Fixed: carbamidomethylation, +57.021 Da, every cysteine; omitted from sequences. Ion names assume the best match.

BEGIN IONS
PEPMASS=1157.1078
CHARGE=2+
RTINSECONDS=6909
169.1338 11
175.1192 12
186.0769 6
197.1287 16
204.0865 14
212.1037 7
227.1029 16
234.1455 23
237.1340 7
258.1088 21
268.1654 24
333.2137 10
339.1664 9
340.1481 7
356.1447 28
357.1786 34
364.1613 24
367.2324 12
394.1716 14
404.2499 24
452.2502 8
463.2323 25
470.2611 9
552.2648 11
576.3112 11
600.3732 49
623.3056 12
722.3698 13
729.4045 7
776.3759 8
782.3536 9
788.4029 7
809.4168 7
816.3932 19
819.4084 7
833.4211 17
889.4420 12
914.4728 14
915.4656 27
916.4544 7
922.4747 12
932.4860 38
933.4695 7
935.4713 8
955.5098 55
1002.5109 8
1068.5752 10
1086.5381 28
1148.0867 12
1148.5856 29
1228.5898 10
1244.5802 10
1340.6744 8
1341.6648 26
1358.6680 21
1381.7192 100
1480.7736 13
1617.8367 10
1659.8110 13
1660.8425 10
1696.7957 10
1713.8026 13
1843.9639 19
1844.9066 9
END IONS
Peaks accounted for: {"VP-CO internal": 169.1338, "VP internal": 197.1287, "PE internal": 227.1029, "y_2": 234.1455, "HV internal": 237.1340, "b_2": 258.1088, "PVA internal": 268.1654, "y_3": 333.2137, "b_3-H2O": 339.1664, "b_3-NH3": 340.1481, "PEE internal": 356.1447, "b_3": 357.1786, "PEH internal": 364.1613, "PVAV internal": 367.2324, "y_4": 404.2499, "b_4-H2O": 452.2502, "PEHV internal": 463.2323, "b_4": 470.2611, "PEEPV internal": 552.2648, "y_6": 600.3732, "b_11 2+": 623.3056, "y_7": 729.4045, "y_15 2+": 809.4168, "b_7-NH3": 816.3932, "b_7": 833.4211, "b_8-H2O": 914.4728, "b_8-NH3": 915.4656, "y_17 2+": 922.4747, "b_8": 932.4860, "y_9": 955.5098, "y_10": 1068.5752, "precursor-H2O 2+": 1148.0867, "precursor-NH3 2+": 1148.5856, "b_11-NH3": 1228.5898, "b_12-H2O": 1340.6744, "b_12-NH3": 1341.6648, "b_12": 1358.6680, "y_13": 1381.7192, "y_14": 1480.7736, "y_15": 1617.8367, "b_15-NH3": 1696.7957, "b_15": 1713.8026, "y_17": 1843.9639}
Peptide matches:
1. QEVLPEHVPSEIPEEPVAVSK	0.99
Modified residues: none
Chemical formula: C103H165N25O35
Calculated mass: 2312.1900 Da
Mass error: +4.8 ppm
Cleavages seen: 13 of 20
Protein: Nucleolar protein 16 (CELE_F49E2.5, A0A4V0IKJ7)
Protein's organism: Caenorhabditis elegans
Residues the ladder does not order: Q1-E2, P5-E6, P9-E11, P13-E14, P16-V17, S20-K21

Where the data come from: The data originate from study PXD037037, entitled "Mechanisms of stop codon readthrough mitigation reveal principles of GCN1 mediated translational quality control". The study's record names Caenorhabditis elegans and Homo sapiens. Proteolysis was carried out with trypsin. Measured on Q Exactive HF (HCD).